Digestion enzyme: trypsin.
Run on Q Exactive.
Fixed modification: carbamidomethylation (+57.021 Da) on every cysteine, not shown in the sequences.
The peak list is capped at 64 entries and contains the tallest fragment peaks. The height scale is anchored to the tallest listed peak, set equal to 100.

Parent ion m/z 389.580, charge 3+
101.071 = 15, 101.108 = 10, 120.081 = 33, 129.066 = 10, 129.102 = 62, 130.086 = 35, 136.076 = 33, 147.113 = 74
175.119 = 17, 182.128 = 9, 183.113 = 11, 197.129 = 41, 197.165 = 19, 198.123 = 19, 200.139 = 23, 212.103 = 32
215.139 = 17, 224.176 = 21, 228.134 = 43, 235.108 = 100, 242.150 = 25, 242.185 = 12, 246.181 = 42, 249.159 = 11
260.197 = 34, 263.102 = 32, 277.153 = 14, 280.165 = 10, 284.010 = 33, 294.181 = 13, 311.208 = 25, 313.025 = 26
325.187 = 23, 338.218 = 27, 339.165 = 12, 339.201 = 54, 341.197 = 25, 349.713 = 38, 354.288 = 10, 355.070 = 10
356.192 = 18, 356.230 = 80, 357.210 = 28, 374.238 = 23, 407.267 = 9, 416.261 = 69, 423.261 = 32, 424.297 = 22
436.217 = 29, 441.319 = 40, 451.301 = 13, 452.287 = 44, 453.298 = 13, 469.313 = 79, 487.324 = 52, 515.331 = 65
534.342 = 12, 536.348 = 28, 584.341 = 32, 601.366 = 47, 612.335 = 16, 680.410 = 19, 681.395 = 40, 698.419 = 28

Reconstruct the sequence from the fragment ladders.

For precursor m/z 389.580 and charge 3+: neutral mass 1165.718 Da.

Reading from the C-terminal end, the y series starts at water plus a proton (19.018):
y1 147.113: +128.095 = K
y2 246.181: +99.068 = V
y3 374.238: +128.057 = Q
y4 487.324: +113.086 = L/I
y5 601.366: +114.042 = N
y6 698.419: +97.053 = P
Difference between MH+ and the last y ion: 468.31 = an unresolved gap

The b series goes from the N-terminus, and its starting value is a proton (1.007):
b2 242.185: +241.178 = a gap (could be K + L/I, in either order)
b3 356.230: +114.045 = N
b4 469.313: +113.083 = L/I
b6 680.410: +211.097 = a gap (could be N + P, in either order)

Combined: {241.178}NLPNLQVK. These steps give only the mass of each gap. Leu and Ile weigh the same, so both are written L.

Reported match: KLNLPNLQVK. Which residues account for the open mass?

KL weighs 241.179, for the gap of 241.178.
Total: 1165.718 Da calculated, 1165.718 Da from the precursor.

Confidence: secure, 99%
Identified fragments:
  147.113 y1+
  246.181 y2+
  374.238 y3+
  487.324 y4+
  601.366 y5+
  698.419 y6+
  349.713 y6++
  242.185 b2+
  356.230 b3+
  469.313 b4+
  680.410 b6+
  129.102 y1-H2O+
  130.086 y1-NH3+
  357.210 y3-NH3+
  584.341 y5-NH3+
  681.395 y6-NH3+
  341.197 y6-NH3++
  224.176 b2-H2O+
  338.218 b3-H2O+
  339.201 b3-NH3+
  451.301 b4-H2O+
  452.287 b4-NH3+
  101.108 a1+
  441.319 a4+
  200.139 int(LN-CO)
  212.103 int(PN)
  228.134 int(LN)
  242.150 int(LQ)
  325.187 int(NLP)
  356.192 int(NLQ)
  101.071 Imm-Q